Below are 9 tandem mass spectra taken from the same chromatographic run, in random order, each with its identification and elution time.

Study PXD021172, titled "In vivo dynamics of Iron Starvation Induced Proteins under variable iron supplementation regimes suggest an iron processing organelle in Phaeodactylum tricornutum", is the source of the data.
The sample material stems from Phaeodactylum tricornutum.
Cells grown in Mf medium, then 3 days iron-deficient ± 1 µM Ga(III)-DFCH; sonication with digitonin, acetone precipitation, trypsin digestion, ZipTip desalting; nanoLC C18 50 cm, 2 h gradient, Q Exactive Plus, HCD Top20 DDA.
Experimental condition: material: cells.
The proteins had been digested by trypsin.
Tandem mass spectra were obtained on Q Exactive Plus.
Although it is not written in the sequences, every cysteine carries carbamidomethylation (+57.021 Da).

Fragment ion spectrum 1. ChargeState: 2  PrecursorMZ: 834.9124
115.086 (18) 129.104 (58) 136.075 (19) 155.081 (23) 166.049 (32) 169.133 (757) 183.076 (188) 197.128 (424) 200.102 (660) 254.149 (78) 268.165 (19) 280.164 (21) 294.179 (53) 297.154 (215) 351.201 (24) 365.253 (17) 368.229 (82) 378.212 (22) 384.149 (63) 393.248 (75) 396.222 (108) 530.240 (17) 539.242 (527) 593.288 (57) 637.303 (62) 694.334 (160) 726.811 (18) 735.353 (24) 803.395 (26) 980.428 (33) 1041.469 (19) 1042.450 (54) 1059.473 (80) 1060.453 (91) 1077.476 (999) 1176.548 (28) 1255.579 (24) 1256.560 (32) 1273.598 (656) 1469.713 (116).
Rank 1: AQPVPVPGNDTGSSNTK
Estimated probability: 0.99
Fragment ions:
593.288	y6
694.334	y7
980.428	y10
1077.476	y11
539.242	y11 2+
1176.548	y12
1273.598	y13
637.303	y13 2+
1469.713	y15
200.102	b2
297.154	b3
396.222	b4
1059.473	y11-H2O
1060.453	y11-NH3
530.240	y11-H2O 2+
1255.579	y13-H2O
1256.560	y13-NH3
183.076	b2-NH3
378.212	b4-H2O
368.229	a4
155.081	PG internal
169.133	PV-CO internal
197.128	PV internal
254.149	VPG internal
294.179	PVP internal
351.201	PVPG internal
384.149	PGND internal
393.248	PVPV internal
Elution time: 23.5 minutes

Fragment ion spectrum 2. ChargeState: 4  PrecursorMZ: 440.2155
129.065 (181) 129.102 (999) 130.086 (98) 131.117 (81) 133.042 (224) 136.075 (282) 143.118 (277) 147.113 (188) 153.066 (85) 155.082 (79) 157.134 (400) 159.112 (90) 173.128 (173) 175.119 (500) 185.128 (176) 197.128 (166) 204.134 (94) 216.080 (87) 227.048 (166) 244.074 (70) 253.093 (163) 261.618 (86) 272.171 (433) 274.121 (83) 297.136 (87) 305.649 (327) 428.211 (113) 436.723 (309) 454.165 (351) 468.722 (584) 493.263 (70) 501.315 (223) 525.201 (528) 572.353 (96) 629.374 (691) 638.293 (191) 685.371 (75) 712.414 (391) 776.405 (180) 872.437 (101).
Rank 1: SNHDALALCM[Oxidation]GATKPR
Estimated probability: 0.99
Fragment ions:
175.119	y1
272.171	y2
501.315	y4
572.353	y5
629.374	y6
776.405	y7
468.722	y8 2+
454.165	b4
525.201	b5
638.293	b6
712.414	y7-CH4SO
872.437	y8-CH4SO
436.723	y8-CH4SO 2+
133.042	immonium C(cam)
Elution time: 18.0 minutes

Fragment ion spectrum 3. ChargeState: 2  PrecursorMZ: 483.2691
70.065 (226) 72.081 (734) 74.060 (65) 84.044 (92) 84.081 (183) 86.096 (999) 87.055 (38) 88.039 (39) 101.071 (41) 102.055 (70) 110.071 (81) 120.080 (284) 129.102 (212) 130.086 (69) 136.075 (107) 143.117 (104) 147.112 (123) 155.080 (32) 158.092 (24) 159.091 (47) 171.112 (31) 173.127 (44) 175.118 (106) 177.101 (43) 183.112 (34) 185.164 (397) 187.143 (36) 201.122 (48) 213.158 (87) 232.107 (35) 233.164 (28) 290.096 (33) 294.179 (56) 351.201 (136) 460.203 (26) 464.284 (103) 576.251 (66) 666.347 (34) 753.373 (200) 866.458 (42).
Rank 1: VLSSDIGFK
Estimated probability: 0.99
Fragment ions:
147.112	y1
294.179	y2
351.201	y3
464.284	y4
666.347	y6
753.373	y7
866.458	y8
213.158	b2
129.102	y1-H2O
130.086	y1-NH3
185.164	a2
143.117	IG-CO internal
171.112	IG internal
173.127	LS-CO internal
183.112	LS-H2O internal
201.122	LS internal
290.096	SSD internal
72.081	immonium V
84.081	immonium K-NH3
86.096	immonium L/I
88.039	immonium D
120.080	immonium F
Elution time: 37.4 minutes

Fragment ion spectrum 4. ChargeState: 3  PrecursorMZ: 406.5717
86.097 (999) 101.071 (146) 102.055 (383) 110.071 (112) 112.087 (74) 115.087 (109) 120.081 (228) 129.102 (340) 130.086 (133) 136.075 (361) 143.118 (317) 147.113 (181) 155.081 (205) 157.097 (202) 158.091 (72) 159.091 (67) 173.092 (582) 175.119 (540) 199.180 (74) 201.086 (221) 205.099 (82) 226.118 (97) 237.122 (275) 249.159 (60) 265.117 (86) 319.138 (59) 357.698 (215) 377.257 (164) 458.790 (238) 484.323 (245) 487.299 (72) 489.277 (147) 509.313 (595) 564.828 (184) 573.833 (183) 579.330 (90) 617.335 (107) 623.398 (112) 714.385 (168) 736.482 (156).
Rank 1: AETYIRPLVR
Estimated probability: 0.99
Fragment ions:
175.119	y1
484.323	y4
377.257	y6 2+
458.790	y7 2+
509.313	y8 2+
573.833	y9 2+
201.086	b2
158.091	y1-NH3
623.398	y5-NH3
736.482	y6-NH3
564.828	y9-H2O 2+
173.092	a2
237.122	TY-CO internal
265.117	TY internal
86.097	immonium L/I
102.055	immonium E
112.087	immonium R-NH3
136.075	immonium Y
Elution time: 28.6 minutes

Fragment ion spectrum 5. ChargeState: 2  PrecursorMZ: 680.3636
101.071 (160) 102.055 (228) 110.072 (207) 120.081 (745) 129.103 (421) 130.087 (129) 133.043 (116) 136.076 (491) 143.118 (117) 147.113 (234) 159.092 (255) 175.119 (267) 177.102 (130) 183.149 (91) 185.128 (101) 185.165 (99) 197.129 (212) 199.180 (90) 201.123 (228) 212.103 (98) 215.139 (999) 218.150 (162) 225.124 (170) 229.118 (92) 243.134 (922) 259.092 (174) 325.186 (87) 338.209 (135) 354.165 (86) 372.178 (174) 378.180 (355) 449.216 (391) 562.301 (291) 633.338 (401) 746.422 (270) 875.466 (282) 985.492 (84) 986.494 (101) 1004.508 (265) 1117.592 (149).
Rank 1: ELLEELALACAK
Estimated probability: 0.99
Fragment ions:
147.113	y1
218.150	y2
378.180	y3
449.216	y4
562.301	y5
633.338	y6
746.422	y7
875.466	y8
1004.508	y9
1117.592	y10
243.134	b2
129.103	y1-H2O
130.087	y1-NH3
201.123	y2-NH3
986.494	y9-H2O
225.124	b2-H2O
338.209	b3-H2O
102.055	a1
215.139	a2
185.128	LA internal
259.092	EE internal
354.165	LEE-H2O internal
372.178	LEE internal
133.043	immonium C(cam)
Elution time: 62.4 minutes

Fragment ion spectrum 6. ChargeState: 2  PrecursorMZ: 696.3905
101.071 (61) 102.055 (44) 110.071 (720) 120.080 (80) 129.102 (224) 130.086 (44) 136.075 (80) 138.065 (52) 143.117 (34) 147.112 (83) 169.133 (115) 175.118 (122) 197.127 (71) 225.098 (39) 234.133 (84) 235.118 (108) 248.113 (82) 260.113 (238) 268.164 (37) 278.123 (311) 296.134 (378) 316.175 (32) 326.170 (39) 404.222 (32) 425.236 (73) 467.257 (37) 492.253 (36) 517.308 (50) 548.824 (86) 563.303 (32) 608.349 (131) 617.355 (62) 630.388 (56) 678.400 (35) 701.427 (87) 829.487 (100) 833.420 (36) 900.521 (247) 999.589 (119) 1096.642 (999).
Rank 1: ASHPVAQAILTGAR
Estimated probability: 0.99
Fragment ions:
175.118	y1
404.222	y4
517.308	y5
630.388	y6
701.427	y7
829.487	y8
900.521	y9
999.589	y10
1096.642	y11
548.824	y11 2+
617.355	y12 2+
296.134	b3
492.253	b5
608.349	y12-H2O 2+
278.123	b3-H2O
169.133	PV-CO internal
197.127	PV internal
225.098	SH internal
235.118	HP internal
268.164	PVA internal
467.257	PVAQA internal
101.071	immonium Q
110.071	immonium H
Elution time: 27.7 minutes

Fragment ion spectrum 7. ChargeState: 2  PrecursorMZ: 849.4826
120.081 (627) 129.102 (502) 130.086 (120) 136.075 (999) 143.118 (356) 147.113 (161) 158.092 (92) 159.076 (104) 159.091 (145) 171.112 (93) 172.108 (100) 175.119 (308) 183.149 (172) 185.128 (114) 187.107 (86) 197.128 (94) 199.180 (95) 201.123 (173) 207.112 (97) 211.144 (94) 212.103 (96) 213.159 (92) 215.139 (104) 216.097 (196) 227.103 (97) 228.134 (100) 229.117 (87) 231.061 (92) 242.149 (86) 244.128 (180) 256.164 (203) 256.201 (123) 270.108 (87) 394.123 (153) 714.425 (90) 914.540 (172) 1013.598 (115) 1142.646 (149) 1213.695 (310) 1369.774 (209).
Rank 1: SGAIGVAEVTVLQNLAR
Estimated probability: 0.99
Fragment ions:
175.119	y1
714.425	y6
914.540	y8
1013.598	y9
1142.646	y10
1213.695	y11
1369.774	y13
216.097	b3
158.092	y1-NH3
228.134	GVA internal
242.149	GAI internal
Elution time: 67.6 minutes

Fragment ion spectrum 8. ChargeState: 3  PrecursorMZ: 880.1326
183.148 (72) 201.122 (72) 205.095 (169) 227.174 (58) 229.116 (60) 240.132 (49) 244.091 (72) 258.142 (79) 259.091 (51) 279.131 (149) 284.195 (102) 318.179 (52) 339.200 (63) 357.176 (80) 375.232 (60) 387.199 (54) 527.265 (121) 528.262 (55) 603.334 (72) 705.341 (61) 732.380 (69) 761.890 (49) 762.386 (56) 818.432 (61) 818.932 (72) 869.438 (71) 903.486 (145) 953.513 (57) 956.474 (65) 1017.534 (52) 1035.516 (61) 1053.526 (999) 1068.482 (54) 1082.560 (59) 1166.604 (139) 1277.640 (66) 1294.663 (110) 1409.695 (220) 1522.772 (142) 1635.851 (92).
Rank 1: FGLSAEEVGLLLDQLPSHEVELSR
Estimated probability: 0.99
Fragment ions:
375.232	y3
603.334	y5
732.380	y6
869.438	y7
956.474	y8
1053.526	y9
527.265	y9 2+
1166.604	y10
1294.663	y11
1409.695	y12
705.341	y12 2+
1522.772	y13
761.890	y13 2+
1635.851	y14
818.432	y14 2+
903.486	y16 2+
1017.534	y18 2+
205.095	b2
318.179	b3
1035.516	y9-H2O
1277.640	y11-NH3
387.199	b4-H2O
201.122	LS internal
227.174	LL internal
229.116	EV internal
240.132	GLS-H2O internal
244.091	DQ internal
258.142	GLS internal
259.091	EE internal
284.195	GLL internal
339.200	QLP internal
357.176	LDQ internal
762.386	y13 2+ isotope
818.932	y14 2+ isotope
Elution time: 80.6 minutes

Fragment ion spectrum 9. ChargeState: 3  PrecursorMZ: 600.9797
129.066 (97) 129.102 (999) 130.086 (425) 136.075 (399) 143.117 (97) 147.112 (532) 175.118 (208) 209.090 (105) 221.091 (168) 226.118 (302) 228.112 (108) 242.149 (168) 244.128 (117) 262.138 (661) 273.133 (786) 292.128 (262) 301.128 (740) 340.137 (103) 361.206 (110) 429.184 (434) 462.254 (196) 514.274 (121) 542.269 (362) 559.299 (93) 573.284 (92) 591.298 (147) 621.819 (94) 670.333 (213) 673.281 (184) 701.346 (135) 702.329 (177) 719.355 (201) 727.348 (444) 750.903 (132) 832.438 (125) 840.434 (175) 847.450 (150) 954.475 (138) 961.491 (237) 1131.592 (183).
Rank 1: HYGALQGLNKQETVDK
Estimated probability: 0.99
Fragment ions:
147.112	y1
262.138	y2
361.206	y3
462.254	y4
591.298	y5
719.355	y6
847.450	y7
961.491	y8
1131.592	y10
750.903	y14 2+
832.438	y15 2+
301.128	b2
429.184	b4
542.269	b5
670.333	b6
727.348	b7
840.434	b8
954.475	b9
129.102	y1-H2O
130.086	y1-NH3
244.128	y2-H2O
573.284	y5-H2O
701.346	y6-H2O
702.329	y6-NH3
621.819	y11-NH3 2+
340.137	b3-H2O
273.133	a2
514.274	a5
129.066	GA internal
221.091	YG internal
242.149	LQ internal
292.128	YGA internal
136.075	immonium Y
Elution time: 20.3 minutes